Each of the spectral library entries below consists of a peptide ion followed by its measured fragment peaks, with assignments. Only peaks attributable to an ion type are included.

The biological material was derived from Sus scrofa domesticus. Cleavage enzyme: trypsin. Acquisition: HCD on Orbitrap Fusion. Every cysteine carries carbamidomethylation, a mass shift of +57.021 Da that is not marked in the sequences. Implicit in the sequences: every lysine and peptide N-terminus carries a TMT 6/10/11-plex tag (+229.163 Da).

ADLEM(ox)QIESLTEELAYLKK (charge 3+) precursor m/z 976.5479
230.1696 = 100 [tag ion]
301.2067 = 16 [b1]
376.2751 = 96 [y1]
416.2335 = 63 [b2]
505.3432 = 14 [y4++]
529.3184 = 18 [b3]
597.4036 = 22 [y6++]
658.3594 = 54 [b4]
661.9260 = 12 [y7++]
662.4221 = 14 [y7++ isotope]
733.5322 = 34 [y2]
741.3975 = 15 [b5-CH4SO]
805.3947 = 18 [b5]
846.6160 = 24 [y3]
869.4552 = 42 [b6-CH4SO]
877.0250 = 11 [y11++]
933.4520 = 28 [b6]
955.2117 = 86 [precursor-CH4SO+++]
1009.6787 = 39 [y4]
1046.5408 = 15 [b7]
1080.7148 = 26 [y5]
1111.5804 = 14 [b8-CH4SO]
1175.5741 = 11 [b8]
ID confidence: 99%

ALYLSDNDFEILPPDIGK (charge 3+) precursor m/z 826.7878
120.0805 = 41 [F immonium]
213.0864 = 10 [internal PD]
230.0768 = 4 [internal DN]
230.1696 = 22 [tag ion]
277.1177 = 9 [internal FE]
301.2066 = 8 [b1]
310.1388 = 8 [internal PPD]
345.1031 = 4 [internal DND]
376.2752 = 22 [y1]
379.7335 = 19 [y5++]
414.2908 = 16 [b2]
428.2599 = 61 [y6++]
432.1355 = 13 [internal SDND]
433.2968 = 33 [y2]
546.3804 = 34 [y3]
577.3540 = 37 [b3]
661.4075 = 18 [y4]
690.4377 = 44 [b4]
758.4597 = 42 [y5]
777.4687 = 13 [b5]
837.5047 = 5 [y6-H2O]
855.5121 = 100 [y6]
892.4960 = 14 [b6]
1006.5399 = 7 [b7]
1104.5483 = 4 [b8-NH3]
1121.5647 = 39 [b8]
1268.6313 = 5 [b9]
1397.6804 = 9 [b10]
1398.6792 = 10 [b10 isotope]
ID confidence: 99%

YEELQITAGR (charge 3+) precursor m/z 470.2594
101.0709 = 6 [Q immonium]
102.0550 = 11 [E immonium]
136.0756 = 7 [Y immonium]
158.0924 = 13 [y1-NH3]
175.1188 = 32 [y1]
215.1136 = 5 [y2-NH3]
230.1700 = 100 [tag ion]
286.1505 = 6 [y3-NH3]
303.1774 = 7 [y3]
365.2384 = 64 [a1]
404.2251 = 20 [y4]
494.2806 = 7 [a2]
517.3091 = 15 [y5]
522.2756 = 30 [b2]
623.3240 = 10 [a3]
628.3412 = 8 [y6-NH3]
645.3676 = 15 [y6]
651.3179 = 35 [b3]
ID confidence: 99%